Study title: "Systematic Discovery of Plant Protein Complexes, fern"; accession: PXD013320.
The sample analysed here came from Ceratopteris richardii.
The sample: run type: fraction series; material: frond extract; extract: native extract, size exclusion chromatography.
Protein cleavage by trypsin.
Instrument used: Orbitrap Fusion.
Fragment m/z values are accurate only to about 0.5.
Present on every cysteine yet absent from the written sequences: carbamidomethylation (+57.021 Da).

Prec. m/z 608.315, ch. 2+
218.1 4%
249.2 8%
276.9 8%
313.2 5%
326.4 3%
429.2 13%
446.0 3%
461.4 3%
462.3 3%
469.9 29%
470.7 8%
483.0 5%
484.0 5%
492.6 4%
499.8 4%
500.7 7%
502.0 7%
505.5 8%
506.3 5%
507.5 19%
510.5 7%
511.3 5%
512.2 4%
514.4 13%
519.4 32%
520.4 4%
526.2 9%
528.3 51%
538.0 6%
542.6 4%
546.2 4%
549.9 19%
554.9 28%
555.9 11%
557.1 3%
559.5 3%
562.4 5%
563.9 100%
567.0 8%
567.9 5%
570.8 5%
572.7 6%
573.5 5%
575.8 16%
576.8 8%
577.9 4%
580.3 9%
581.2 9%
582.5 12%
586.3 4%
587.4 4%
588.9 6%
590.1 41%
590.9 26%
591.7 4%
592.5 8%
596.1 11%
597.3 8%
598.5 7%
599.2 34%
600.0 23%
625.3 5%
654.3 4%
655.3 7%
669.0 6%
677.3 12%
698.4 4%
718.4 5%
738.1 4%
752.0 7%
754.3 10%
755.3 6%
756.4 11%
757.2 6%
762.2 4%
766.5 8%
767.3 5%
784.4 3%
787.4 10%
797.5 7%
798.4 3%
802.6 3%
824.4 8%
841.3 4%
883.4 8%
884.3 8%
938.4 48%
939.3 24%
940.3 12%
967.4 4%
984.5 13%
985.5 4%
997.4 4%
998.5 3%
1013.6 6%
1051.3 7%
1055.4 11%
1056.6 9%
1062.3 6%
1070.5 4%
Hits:
1. VSNKPVEETAAA	0.99
PTMs: none
Calculated mass: 1214.6143 Da
Explained intensity: 30%
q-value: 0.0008
From protein: peptidylprolyl isomerase (KP509_39G059500, A0A8T2Q1T4)
Location: 575-586
Explained peaks: 462.3 -> y5, 787.4 -> y8, 429.2 -> b4, 526.2 -> b5, 625.3 -> b6, 754.3 -> b7, 883.4 -> b8, 984.5 -> b9, 1055.4 -> b10, 528.3 -> b10 2+, 563.9 -> b11 2+, 549.9 -> y11-H2O 2+, 967.4 -> b9-NH3, 599.2 -> precursor-H2O 2+, 755.3 -> b7 13C, 985.5 -> b9 13C, 1056.6 -> b10 13C